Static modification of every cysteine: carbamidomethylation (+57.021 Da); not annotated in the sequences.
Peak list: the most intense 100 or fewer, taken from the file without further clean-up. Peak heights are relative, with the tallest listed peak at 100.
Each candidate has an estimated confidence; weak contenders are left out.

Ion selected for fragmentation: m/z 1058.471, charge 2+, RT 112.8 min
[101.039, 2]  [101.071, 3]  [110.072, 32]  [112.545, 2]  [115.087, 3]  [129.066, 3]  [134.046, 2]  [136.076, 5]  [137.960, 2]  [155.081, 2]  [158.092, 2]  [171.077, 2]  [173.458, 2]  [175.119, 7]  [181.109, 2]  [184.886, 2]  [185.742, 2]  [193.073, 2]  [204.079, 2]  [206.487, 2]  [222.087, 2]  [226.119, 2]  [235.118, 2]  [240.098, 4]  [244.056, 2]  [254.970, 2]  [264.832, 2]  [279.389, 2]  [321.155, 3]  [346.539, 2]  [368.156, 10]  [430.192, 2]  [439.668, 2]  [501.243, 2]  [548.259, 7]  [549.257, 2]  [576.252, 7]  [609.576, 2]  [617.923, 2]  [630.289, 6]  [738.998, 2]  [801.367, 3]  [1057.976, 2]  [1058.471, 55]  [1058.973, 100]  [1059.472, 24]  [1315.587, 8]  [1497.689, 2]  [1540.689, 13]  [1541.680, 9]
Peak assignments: 175.119 y(1) | 501.243 y(3) | 630.289 y(4) | 1315.587 y(11) | 1540.689 y(13) | 240.098 b(2) | 368.156 b(3) | 576.252 b(5) | 801.367 b(7) | 158.092 y(1)-NH3 | 321.155 y(2)-NH3 | 222.087 b(2)-H2O | 548.259 a(5) | 1058.471 p^2 | 226.119 internal PQ | 235.118 internal HP | 101.071 imm Q | 110.072 imm H | 136.076 imm Y | 549.257 a(5) M+1 | 1058.973 p^2 M+1 | 1059.472 p^2 M+2 | 1541.680 y(13) M+1
Top hit: [-17.0265]-QQQAHPQPSGSELDEYYR
Est. probability: 0.90
Lower-ranked matches: none in contention
Modified residues: cyclisation to pyroglutamate on the N-terminus
Chemical formula: C91H130N26O33
Theoretical neutral mass: 2114.9294 Da
Cleavages seen: 7 of 17
Protein: Thrombospondin type 1 domain containing protein (Bm7870, A0A4E9EZP8)
Taxon: Brugia malayi
Neutral mass: 2114.927 Da
Order taken from the database: Q1-Q2, A4-H5, P6-Q7, P8-D14

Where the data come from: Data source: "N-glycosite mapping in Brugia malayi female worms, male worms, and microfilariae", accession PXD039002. The biological material was derived from Brugia malayi. The peptides come from proteins digested with trypsin. Mass spectrometer used: Q Exactive.